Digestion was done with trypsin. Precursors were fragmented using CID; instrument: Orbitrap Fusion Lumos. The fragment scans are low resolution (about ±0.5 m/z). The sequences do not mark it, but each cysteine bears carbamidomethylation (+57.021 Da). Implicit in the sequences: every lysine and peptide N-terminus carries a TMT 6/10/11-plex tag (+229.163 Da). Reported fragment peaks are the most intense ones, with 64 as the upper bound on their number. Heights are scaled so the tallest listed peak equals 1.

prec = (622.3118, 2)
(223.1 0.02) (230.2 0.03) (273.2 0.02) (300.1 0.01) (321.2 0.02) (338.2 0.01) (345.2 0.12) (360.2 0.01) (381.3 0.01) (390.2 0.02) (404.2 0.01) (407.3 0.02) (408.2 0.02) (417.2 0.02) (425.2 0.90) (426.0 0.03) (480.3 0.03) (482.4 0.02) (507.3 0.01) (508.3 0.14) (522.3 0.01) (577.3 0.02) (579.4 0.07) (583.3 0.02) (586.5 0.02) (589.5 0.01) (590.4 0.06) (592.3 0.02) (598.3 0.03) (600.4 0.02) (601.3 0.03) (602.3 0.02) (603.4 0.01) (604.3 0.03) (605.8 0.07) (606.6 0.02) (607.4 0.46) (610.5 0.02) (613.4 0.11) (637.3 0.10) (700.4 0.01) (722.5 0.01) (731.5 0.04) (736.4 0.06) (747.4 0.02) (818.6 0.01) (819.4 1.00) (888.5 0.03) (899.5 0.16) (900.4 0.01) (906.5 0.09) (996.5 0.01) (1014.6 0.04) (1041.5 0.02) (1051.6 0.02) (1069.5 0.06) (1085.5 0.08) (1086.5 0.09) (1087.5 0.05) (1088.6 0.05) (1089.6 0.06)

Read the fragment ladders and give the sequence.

Precursor at m/z 622.3118 and 2+, hence neutral mass 1242.609 Da.

y series (read from the C-terminus; start 19.018, water plus a proton):
y2 338.2: +319.2 = a mass that would fit R + Y
y3 425.2: +87.0 = S
y5 637.3: +212.1 = a mass that would fit D + P, or L/I + V
y6 736.4: +99.1 = V
y7 899.5: +163.1 = Y
Final y -> MH+: 344.1 = D with the terminal +229.16

b series read N-terminus first; origin at a proton (1.007):
b1 345.2: +344.2 = D with the terminal +229.16
b2 508.3: +163.1 = Y
b3 607.4: +99.1 = V
b5 819.4: +212.0 = a mass that would fit D + P, or L/I + V
b6 906.5: +87.1 = S
b7 1069.5: +163.0 = Y
Step from the last b ion to MH+ less water: 156.1 = R

So far the sequence reads DYV[gap 212.0]SYR, with masses in place of the unread parts.

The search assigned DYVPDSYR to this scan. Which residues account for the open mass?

212.0 Da is PD, whose residues add up to 212.080.
Calculated mass 1242.608 Da; observed 1242.609 Da.

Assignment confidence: 99%
Annotation:
  338.2 y(2)
  425.2 y(3)
  637.3 y(5)
  736.4 y(6)
  899.5 y(7)
  345.2 b(1)
  508.3 b(2)
  607.4 b(3)
  819.4 b(5)
  906.5 b(6)
  1069.5 b(7)
  408.2 y(3)-NH3
  590.4 b(3)-NH3
  888.5 b(6)-H2O
  1051.6 b(7)-H2O
  480.3 a(2)
  579.4 a(3)
  613.4 precursor-H2O++
  900.4 y(7) 13C